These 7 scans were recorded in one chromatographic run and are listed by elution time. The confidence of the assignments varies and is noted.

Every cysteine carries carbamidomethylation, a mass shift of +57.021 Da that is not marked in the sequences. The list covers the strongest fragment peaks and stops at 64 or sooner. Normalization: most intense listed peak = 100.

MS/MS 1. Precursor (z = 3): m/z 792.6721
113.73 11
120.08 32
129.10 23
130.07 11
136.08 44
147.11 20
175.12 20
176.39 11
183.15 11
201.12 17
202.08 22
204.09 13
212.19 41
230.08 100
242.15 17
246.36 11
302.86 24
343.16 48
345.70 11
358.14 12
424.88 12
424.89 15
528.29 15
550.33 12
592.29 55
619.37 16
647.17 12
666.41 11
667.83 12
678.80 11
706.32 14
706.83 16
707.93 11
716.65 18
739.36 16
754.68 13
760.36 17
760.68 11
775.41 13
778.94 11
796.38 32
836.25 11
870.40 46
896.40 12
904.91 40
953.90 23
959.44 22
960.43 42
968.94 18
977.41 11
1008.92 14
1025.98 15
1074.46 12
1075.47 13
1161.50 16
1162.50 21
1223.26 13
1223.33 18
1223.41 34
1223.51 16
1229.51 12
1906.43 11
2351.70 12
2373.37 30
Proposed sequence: NDLQS(ph)PTEHISDYGFGGVM(ox)GR
How sure: fairly high, 90%
Also possible: NDLQSPT(ph)EHISDYGFGGVM(ox)GR, very low, 5%
Matched peaks (top candidate):
113.73 11 ?
120.08 32 immonium F
129.10 23 ?
130.07 11 ?
136.08 44 immonium Y
147.11 20 ?
175.12 20 y1
176.39 11 ?
183.15 11 ?
201.12 17 ?
202.08 22 a2
204.09 13 ?
212.19 41 ?
230.08 100 b2
242.15 17 ?
246.36 11 ?
302.86 24 ?
343.16 48 b3
345.70 11 ?
358.14 12 ?
424.88 12 ?
424.89 15 ?
528.29 15 y6-CH4SO
550.33 12 ?
592.29 55 y6
619.37 16 ?
647.17 12 ?
666.41 11 ?
667.83 12 ?
678.80 11 ?
706.32 14 y13²⁺
706.83 16 y13²⁺ 13C
707.93 11 ?
716.65 18 ?
739.36 16 y7
754.68 13 ?
760.36 17 ?
760.68 11 ?
775.41 13 ?
778.94 11 ?
796.38 32 y8
836.25 11 ?
870.40 46 ?
896.40 12 ?
904.91 40 ?
953.90 23 ?
959.44 22 y9
960.43 42 ?
968.94 18 ?
977.41 11 ?
1008.92 14 y18-NH3²⁺
1025.98 15 ?
1074.46 12 y10
1075.47 13 y10 13C
1161.50 16 y11
1162.50 21 y11 13C
1223.26 13 ?
1223.33 18 ?
1223.41 34 ?
1223.51 16 ?
1229.51 12 ?
1906.43 11 ?
2351.70 12 ?
2373.37 30 ?

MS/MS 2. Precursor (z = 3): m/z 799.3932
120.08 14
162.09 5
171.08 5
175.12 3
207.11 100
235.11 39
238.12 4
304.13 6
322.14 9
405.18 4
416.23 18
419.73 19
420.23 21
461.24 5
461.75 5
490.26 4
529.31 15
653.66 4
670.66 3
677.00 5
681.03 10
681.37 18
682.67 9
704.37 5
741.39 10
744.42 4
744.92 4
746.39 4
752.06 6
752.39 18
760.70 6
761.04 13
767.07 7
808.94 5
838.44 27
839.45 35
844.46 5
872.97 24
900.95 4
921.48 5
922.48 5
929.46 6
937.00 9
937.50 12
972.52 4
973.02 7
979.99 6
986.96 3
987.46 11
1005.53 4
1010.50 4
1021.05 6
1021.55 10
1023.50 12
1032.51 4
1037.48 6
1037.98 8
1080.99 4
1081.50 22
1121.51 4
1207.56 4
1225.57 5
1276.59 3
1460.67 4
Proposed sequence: TS(ph)SPAQGAEASVSALRPDLGFVR
How sure: low, 40%
Also possible: TSS(ph)PAQGAEASVSALRPDLGFVR, very low, 30%; T(ph)SSPAQGAEASVSALRPDLGFVR, very low, 20%
Matched peaks (top candidate):
120.08 14 immonium F
162.09 5 ?
171.08 5 b2-H3PO4
175.12 3 y1
207.11 100 ?
235.11 39 ?
238.12 4 ?
304.13 6 ?
322.14 9 ?
405.18 4 ?
416.23 18 ?
419.73 19 ?
420.23 21 ?
461.24 5 ?
461.75 5 ?
490.26 4 ?
529.31 15 ?
653.66 4 ?
670.66 3 ?
677.00 5 ?
681.03 10 y20³⁺
681.37 18 y20³⁺ 13C
682.67 9 ?
704.37 5 ?
741.39 10 ?
744.42 4 y14²⁺
744.92 4 y14²⁺ 13C
746.39 4 ?
752.06 6 ?
752.39 18 ?
760.70 6 ?
761.04 13 ?
767.07 7 ?
808.94 5 y15²⁺
838.44 27 ?
839.45 35 ?
844.46 5 y16²⁺
872.97 24 y17²⁺
900.95 4 ?
921.48 5 ?
922.48 5 ?
929.46 6 ?
937.00 9 y18²⁺
937.50 12 y18²⁺ 13C
972.52 4 y19²⁺
973.02 7 y19²⁺ 13C
979.99 6 ?
986.96 3 ?
987.46 11 ?
1005.53 4 ?
1010.50 4 ?
1021.05 6 y20²⁺
1021.55 10 y20²⁺ 13C
1023.50 12 ?
1032.51 4 ?
1037.48 6 ?
1037.98 8 ?
1080.99 4 ?
1081.50 22 ?
1121.51 4 ?
1207.56 4 ?
1225.57 5 ?
1276.59 3 ?
1460.67 4 ?

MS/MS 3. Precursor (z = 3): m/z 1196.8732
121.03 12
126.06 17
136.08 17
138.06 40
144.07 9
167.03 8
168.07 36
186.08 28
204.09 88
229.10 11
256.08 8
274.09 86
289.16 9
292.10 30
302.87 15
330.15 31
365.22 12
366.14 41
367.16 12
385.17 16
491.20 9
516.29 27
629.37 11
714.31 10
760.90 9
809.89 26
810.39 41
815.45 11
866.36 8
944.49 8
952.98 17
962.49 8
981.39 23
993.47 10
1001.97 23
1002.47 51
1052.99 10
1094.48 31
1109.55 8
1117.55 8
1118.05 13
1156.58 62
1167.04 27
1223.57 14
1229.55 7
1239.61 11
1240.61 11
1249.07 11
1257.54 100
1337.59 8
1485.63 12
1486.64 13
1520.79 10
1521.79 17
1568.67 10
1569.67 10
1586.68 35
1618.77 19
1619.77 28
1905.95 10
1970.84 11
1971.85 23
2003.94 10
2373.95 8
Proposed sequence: RSDSYQEDIYPMTPGTEPALT(ph)PDEWLGGINR
How sure: fairly high, 90%
Matched peaks:
121.03 12 ?
126.06 17 ?
136.08 17 immonium Y
138.06 40 ?
144.07 9 ?
167.03 8 ?
168.07 36 ?
186.08 28 ?
204.09 88 ?
229.10 11 ?
256.08 8 ?
274.09 86 ?
289.16 9 y2
292.10 30 ?
302.87 15 ?
330.15 31 int(PMT)
365.22 12 ?
366.14 41 int(ALT(ph))
367.16 12 ?
385.17 16 int(PGTE)
491.20 9 b8²⁺
516.29 27 y5
629.37 11 y6
714.31 10 ?
760.90 9 y14-H3PO4²⁺
809.89 26 y14²⁺
810.39 41 y14²⁺ 13C
815.45 11 y7
866.36 8 b7
944.49 8 y8
952.98 17 y18-H3PO4²⁺
962.49 8 ?
981.39 23 b8
993.47 10 ?
1001.97 23 y18²⁺
1002.47 51 y18²⁺ 13C
1052.99 10 ?
1094.48 31 b9
1109.55 8 ?
1117.55 8 y21-H3PO4²⁺
1118.05 13 y21-H3PO4²⁺ 13C
1156.58 62 y10
1167.04 27 ?
1223.57 14 ?
1229.55 7 a10
1239.61 11 y11-H3PO4
1240.61 11 y11-H3PO4 13C
1249.07 11 ?
1257.54 100 b10
1337.59 8 y11
1485.63 12 b12
1486.64 13 b12 13C
1520.79 10 y14-H3PO4
1521.79 17 y14-H3PO4 13C
1568.67 10 b13-H2O
1569.67 10 b13-H2O 13C
1586.68 35 b13
1618.77 19 y14
1619.77 28 y14 13C
1905.95 10 ?
1970.84 11 b17
1971.85 23 b17 13C
2003.94 10 ?
2373.95 8 ?

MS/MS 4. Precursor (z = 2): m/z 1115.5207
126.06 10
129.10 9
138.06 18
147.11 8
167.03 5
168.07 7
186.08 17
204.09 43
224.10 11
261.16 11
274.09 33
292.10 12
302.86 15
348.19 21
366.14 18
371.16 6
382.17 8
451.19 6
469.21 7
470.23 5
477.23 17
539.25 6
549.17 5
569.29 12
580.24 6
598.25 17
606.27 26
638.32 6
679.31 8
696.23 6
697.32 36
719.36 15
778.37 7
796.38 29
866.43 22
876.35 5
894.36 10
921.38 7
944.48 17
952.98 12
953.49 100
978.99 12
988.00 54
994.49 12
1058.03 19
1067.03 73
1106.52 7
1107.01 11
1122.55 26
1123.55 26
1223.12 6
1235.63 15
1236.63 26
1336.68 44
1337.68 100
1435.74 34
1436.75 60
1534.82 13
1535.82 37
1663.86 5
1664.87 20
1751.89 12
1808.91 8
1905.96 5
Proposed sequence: TGS(ph)PGSEVVTLQQFLEESNK
How sure: medium, 65%
Also possible: T(ph)GSPGSEVVTLQQFLEESNK, very low, 35%
Matched peaks (top candidate):
126.06 10 ?
129.10 9 y1-H2O
138.06 18 ?
147.11 8 y1
167.03 5 ?
168.07 7 ?
186.08 17 ?
204.09 43 ?
224.10 11 ?
261.16 11 y2
274.09 33 ?
292.10 12 ?
302.86 15 ?
348.19 21 y3
366.14 18 ?
371.16 6 int(PGSE)
382.17 8 b5-H3PO4
451.19 6 ?
469.21 7 b6-H3PO4
470.23 5 int(PGSEV)
477.23 17 y4
539.25 6 ?
549.17 5 b6-H2O
569.29 12 int(PGSEVV)
580.24 6 ?
598.25 17 b7-H3PO4
606.27 26 y5
638.32 6 ?
679.31 8 ?
696.23 6 b7
697.32 36 b8-H3PO4
719.36 15 y6
778.37 7 ?
796.38 29 b9-H3PO4
866.43 22 y7
876.35 5 b9-H2O
894.36 10 b9
921.38 7 ?
944.48 17 y17-NH3²⁺
952.98 12 y17²⁺
953.49 100 ?
978.99 12 ?
988.00 54 ?
994.49 12 y8
1058.03 19 ?
1067.03 73 ?
1106.52 7 precursor-H2O²⁺
1107.01 11 precursor-NH3²⁺
1122.55 26 y9
1123.55 26 y9 13C
1223.12 6 ?
1235.63 15 y10
1236.63 26 ?
1336.68 44 y11
1337.68 100 ?
1435.74 34 y12
1436.75 60 ?
1534.82 13 y13
1535.82 37 ?
1663.86 5 y14
1664.87 20 ?
1751.89 12 ?
1808.91 8 ?
1905.96 5 ?

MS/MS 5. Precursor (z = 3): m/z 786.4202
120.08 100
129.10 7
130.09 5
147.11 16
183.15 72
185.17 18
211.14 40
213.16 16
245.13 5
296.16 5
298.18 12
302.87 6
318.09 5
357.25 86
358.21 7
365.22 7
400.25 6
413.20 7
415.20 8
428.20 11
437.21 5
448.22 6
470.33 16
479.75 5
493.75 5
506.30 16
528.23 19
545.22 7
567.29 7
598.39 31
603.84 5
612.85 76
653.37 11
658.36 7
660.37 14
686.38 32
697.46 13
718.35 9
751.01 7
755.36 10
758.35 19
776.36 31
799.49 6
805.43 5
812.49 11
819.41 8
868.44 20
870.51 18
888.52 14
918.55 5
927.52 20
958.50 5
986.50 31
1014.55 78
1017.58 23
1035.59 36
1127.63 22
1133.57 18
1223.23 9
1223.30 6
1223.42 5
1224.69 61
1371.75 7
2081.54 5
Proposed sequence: VIST(ph)PPTPIFPISDDVGAIPIK
How sure: low, 60%
Also possible: VIS(ph)TPPTPIFPISDDVGAIPIK, very low, 20%; VISTPPT(ph)PIFPISDDVGAIPIK, very low, 20%
Matched peaks (top candidate):
120.08 100 immonium F
129.10 7 y1-H2O
130.09 5 y1-NH3
147.11 16 y1
183.15 72 int(PI-CO)
185.17 18 a2
211.14 40 int(PI)
213.16 16 b2
245.13 5 int(FP)
296.16 5 int(PPT)
298.18 12 int(PIS)
302.87 6 ?
318.09 5 int(SDD)
357.25 86 y3
358.21 7 int(PIF)
365.22 7 ?
400.25 6 ?
413.20 7 int(PISD)
415.20 8 ?
428.20 11 ?
437.21 5 ?
448.22 6 ?
470.33 16 y4
479.75 5 ?
493.75 5 ?
506.30 16 int(PPTPI)
528.23 19 int(PISDD)
545.22 7 ?
567.29 7 ?
598.39 31 y6
603.84 5 y12-H2O²⁺
612.85 76 y12²⁺
653.37 11 int(PPTPIF)
658.36 7 ?
660.37 14 ?
686.38 32 y13²⁺
697.46 13 y7
718.35 9 ?
751.01 7 ?
755.36 10 ?
758.35 19 b7-H2O
776.36 31 b7
799.49 6 ?
805.43 5 ?
812.49 11 y8
819.41 8 ?
868.44 20 ?
870.51 18 ?
888.52 14 b9-H3PO4
918.55 5 ?
927.52 20 y9
958.50 5 a9
986.50 31 b9
1014.55 78 y10
1017.58 23 ?
1035.59 36 b10-H3PO4
1127.63 22 y11
1133.57 18 b10
1223.23 9 ?
1223.30 6 ?
1223.42 5 ?
1224.69 61 y12
1371.75 7 y13
2081.54 5 ?

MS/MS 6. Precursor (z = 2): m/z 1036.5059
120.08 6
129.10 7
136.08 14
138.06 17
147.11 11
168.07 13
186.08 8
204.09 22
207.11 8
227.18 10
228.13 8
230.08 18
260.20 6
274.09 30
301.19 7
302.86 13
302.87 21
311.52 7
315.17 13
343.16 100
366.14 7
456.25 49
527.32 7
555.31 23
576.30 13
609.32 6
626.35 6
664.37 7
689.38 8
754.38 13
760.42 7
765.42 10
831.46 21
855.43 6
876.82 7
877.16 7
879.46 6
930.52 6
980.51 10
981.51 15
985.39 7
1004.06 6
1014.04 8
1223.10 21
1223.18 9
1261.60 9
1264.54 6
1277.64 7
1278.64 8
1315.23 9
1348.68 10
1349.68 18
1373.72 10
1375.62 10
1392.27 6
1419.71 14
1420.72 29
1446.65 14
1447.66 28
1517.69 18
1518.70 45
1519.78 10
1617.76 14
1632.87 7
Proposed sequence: NDLLVAADS(ph)ITNTMSSLVK
How sure: fairly high, 95%
Matched peaks:
120.08 6 ?
129.10 7 y1-H2O
136.08 14 ?
138.06 17 ?
147.11 11 y1
168.07 13 ?
186.08 8 ?
204.09 22 ?
207.11 8 ?
227.18 10 ?
228.13 8 ?
230.08 18 b2
260.20 6 ?
274.09 30 ?
301.19 7 ?
302.86 13 ?
302.87 21 ?
311.52 7 ?
315.17 13 a3
343.16 100 b3
366.14 7 ?
456.25 49 b4
527.32 7 a5
555.31 23 b5
576.30 13 ?
609.32 6 b6-NH3
626.35 6 b6
664.37 7 y6
689.38 8 ?
754.38 13 ?
760.42 7 ?
765.42 10 y7
831.46 21 ?
855.43 6 ?
876.82 7 ?
877.16 7 ?
879.46 6 y8
930.52 6 ?
980.51 10 y9
981.51 15 ?
985.39 7 ?
1004.06 6 ?
1014.04 8 ?
1223.10 21 ?
1223.18 9 ?
1261.60 9 ?
1264.54 6 ?
1277.64 7 y12-H3PO4
1278.64 8 y12-H3PO4 13C
1315.23 9 ?
1348.68 10 y13-H3PO4
1349.68 18 ?
1373.72 10 ?
1375.62 10 y12
1392.27 6 ?
1419.71 14 y14-H3PO4
1420.72 29 ?
1446.65 14 y13
1447.66 28 ?
1517.69 18 y14
1518.70 45 ?
1519.78 10 ?
1617.76 14 ?
1632.87 7 ?

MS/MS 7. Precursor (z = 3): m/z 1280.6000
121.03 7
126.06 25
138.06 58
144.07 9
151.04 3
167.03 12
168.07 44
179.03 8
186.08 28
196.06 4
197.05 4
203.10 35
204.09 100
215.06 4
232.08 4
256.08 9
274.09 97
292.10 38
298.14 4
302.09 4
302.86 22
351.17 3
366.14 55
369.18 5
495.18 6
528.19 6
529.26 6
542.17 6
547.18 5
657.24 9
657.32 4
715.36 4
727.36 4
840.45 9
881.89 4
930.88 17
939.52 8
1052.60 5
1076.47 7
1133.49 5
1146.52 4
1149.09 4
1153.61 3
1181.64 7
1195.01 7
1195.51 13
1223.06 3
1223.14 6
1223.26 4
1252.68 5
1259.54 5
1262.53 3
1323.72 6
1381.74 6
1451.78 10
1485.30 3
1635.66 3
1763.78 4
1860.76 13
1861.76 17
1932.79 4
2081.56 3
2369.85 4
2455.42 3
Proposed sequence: VAGEGALELVLEAAGAPTSTAAPEAGEDEGPPS(ph)PGKTEPS
How sure: fairly high, 90%
Matched peaks:
121.03 7 ?
126.06 25 ?
138.06 58 ?
144.07 9 ?
151.04 3 ?
167.03 12 ?
168.07 44 ?
179.03 8 ?
186.08 28 ?
196.06 4 ?
197.05 4 ?
203.10 35 y2
204.09 100 ?
215.06 4 ?
232.08 4 ?
256.08 9 ?
274.09 97 ?
292.10 38 ?
298.14 4 ?
302.09 4 ?
302.86 22 ?
351.17 3 ?
366.14 55 ?
369.18 5 ?
495.18 6 ?
528.19 6 ?
529.26 6 ?
542.17 6 ?
547.18 5 ?
657.24 9 ?
657.32 4 ?
715.36 4 y7
727.36 4 b8
840.45 9 b9
881.89 4 y18-H3PO4²⁺
930.88 17 y18²⁺
939.52 8 b10
1052.60 5 b11
1076.47 7 y10
1133.49 5 y11
1146.52 4 ?
1149.09 4 ?
1153.61 3 ?
1181.64 7 b12
1195.01 7 y24²⁺
1195.51 13 y24²⁺ 13C
1223.06 3 ?
1223.14 6 ?
1223.26 4 ?
1252.68 5 b13
1259.54 5 ?
1262.53 3 y12
1323.72 6 b14
1381.74 6 ?
1451.78 10 b16
1485.30 3 ?
1635.66 3 ?
1763.78 4 ?
1860.76 13 y18
1861.76 17 y18 13C
1932.79 4 ?
2081.56 3 ?
2369.85 4 ?
2455.42 3 ?

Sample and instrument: Biological source: Homo sapiens. Postmortem brain regions affected in the limbic stage of Alzheimer's disease (Braak III-IV) were compared with control brains by global proteomics, acetylation stoichiometry and phosphoproteomics. The regions are total hippocampus, CA1, entorhinal cortex and perirhinal cortex. Only 7 runs are deposited here, all from Alzheimer's disease tissue, mostly phosphoproteome runs. Sample details: material: brain tissue, entorhinal cortex; clinical group: Alzheimer's disease (Braak stage III-IV); extract: Fe(III)-IMAC phosphopeptide enrichment. Enzymatic digestion was performed using trypsin. Fragmentation: HCD; instrument: Q Exactive HF.